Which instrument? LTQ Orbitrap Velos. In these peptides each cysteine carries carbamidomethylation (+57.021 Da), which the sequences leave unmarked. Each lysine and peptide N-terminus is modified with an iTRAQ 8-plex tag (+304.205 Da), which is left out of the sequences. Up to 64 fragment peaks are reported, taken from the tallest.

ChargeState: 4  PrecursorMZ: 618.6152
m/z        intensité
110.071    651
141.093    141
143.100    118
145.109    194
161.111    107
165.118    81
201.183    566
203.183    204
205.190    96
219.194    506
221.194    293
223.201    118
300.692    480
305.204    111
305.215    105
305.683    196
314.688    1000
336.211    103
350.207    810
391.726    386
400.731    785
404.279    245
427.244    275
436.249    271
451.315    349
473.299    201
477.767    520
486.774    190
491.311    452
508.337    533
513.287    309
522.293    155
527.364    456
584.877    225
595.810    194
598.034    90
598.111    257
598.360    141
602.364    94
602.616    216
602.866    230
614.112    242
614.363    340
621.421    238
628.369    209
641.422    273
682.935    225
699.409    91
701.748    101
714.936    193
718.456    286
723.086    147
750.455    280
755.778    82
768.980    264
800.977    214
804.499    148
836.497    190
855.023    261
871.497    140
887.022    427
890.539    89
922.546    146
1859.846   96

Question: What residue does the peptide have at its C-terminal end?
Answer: Residue: lysine (K).

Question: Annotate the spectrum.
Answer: 451.315 -> y1 +K, 508.337 -> y2 +G, 621.421 -> y3 +L, 527.364 -> y4++ +K, 584.877 -> y5++ +D, 641.422 -> y6++ +L, 714.936 -> y7++ +M[+15.9949], 750.455 -> y8++ +A, 800.977 -> y9++ +T, 836.497 -> y10++ +A, 887.022 -> y11++ +T, 922.546 -> y12++ +A, 404.279 -> b1 +V, 491.311 -> b2 +S, 628.369 -> b3 +H, 314.688 -> b3++, 699.409 -> b4 +A, 350.207 -> b4++, 400.731 -> b5++ +T, 871.497 -> b6 +A, 436.249 -> b6++, 486.774 -> b7++ +T, 522.293 -> b8++ +A, 595.810 -> b9++ +M[+15.9949], 682.935 -> y7-CH4SO++, 718.456 -> y8-CH4SO++, 768.980 -> y9-CH4SO++, 804.499 -> y10-CH4SO++, 855.023 -> y11-CH4SO++, 890.539 -> y12-CH4SO++, 473.299 -> b2-H2O, 305.683 -> b3-H2O++, 391.726 -> b5-H2O++, 427.244 -> b6-H2O++, 477.767 -> b7-H2O++, 513.287 -> b8-H2O++, 602.616 -> parent-CH4SO++++, 614.112 -> parent-H2O++++, 614.363 -> parent-NH3++++, 110.071 -> imm(H), 305.215 -> tag ion, 602.866 -> parent-CH4SO++++ isotope

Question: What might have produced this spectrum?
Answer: VSHATATAM[+15.9949]LDKLGK - high, 99%

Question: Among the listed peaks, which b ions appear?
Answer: b1, b2, b3, b4, b5, b6, b7, b8 and b9.

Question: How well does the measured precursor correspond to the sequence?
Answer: The deviation from the calculated m/z of 618.6159 is -1.2 ppm.

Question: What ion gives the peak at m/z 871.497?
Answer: The peak at m/z 871.497 is assigned to b6, which represents the first 6 residues (VSHATA), charge 1+.

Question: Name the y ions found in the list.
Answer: y1, y2, y3, y4, y5, y6, y7, y8, y9, y10, y11 and y12.